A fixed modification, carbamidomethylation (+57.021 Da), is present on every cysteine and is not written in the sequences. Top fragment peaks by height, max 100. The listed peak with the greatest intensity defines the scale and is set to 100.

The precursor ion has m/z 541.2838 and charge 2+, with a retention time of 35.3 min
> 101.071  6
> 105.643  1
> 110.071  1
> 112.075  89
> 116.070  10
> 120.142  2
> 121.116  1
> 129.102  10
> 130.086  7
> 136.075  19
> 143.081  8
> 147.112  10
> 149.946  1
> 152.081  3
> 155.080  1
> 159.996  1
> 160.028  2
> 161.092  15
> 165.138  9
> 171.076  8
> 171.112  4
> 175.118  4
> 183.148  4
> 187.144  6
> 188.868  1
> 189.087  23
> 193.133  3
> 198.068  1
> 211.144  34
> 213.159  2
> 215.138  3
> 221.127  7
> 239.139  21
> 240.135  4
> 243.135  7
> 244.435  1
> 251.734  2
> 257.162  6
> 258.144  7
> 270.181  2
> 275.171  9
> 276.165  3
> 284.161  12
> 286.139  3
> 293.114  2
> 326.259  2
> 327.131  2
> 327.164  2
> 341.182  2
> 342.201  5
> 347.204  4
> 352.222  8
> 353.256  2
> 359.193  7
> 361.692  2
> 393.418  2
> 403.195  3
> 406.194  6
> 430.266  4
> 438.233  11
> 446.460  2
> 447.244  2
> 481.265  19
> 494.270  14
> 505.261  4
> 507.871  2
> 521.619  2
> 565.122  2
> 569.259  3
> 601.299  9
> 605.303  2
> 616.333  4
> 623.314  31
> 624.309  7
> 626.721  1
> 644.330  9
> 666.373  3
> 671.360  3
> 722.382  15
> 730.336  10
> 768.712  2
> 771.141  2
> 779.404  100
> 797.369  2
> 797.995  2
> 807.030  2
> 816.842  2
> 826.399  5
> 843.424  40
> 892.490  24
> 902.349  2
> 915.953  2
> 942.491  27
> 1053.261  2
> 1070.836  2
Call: [Acetyl]-PVLEYYQK - high, 99%
PTMs: acetylation on the N-terminus | Molecular formula: C52H76N10O15 | Error: +3.6 ppm | Cleavages seen: 7 of 7 | Source protein: GTP:AMP phosphotransferase AK3, mitochondrial (AK3, Q9UIJ7) | Protein positions: 182-189 | Protein's organism: Homo sapiens | Observed mass: 1080.553 Da | Order not shown by the fragments: none
Peak identities: 112.075 -> a1, 843.424 -> y6, 211.144 -> a2, 942.491 -> y7, 239.139 -> b2, 481.265 -> b4, 136.075 -> imm. Y, 438.233 -> y3, 147.112 -> y1, 730.336 -> y5, 129.102 -> y1-18, 601.299 -> y4, 275.171 -> y2, 644.330 -> b5, 352.222 -> b3, 243.135 -> int(LE), 221.127 -> b2-18, 258.144 -> y2-17, 130.086 -> y1-17, 257.162 -> y2-18, 101.071 -> imm. Q, 406.194 -> int(LEY), 342.201 -> int(VLE), 826.399 -> y6-17, 616.333 -> a5, 505.261 -> int(VLEY), 215.138 -> int(LE-28), 569.259 -> int(LEYY), 213.159 -> int(VL), 293.114 -> int(EY), 327.131 -> int(YY)

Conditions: This sample is of Homo sapiens origin. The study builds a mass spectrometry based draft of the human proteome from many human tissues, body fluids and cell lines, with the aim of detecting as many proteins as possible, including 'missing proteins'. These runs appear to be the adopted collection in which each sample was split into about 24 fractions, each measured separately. Cleaved with trypsin. Acquired with HCD fragmentation.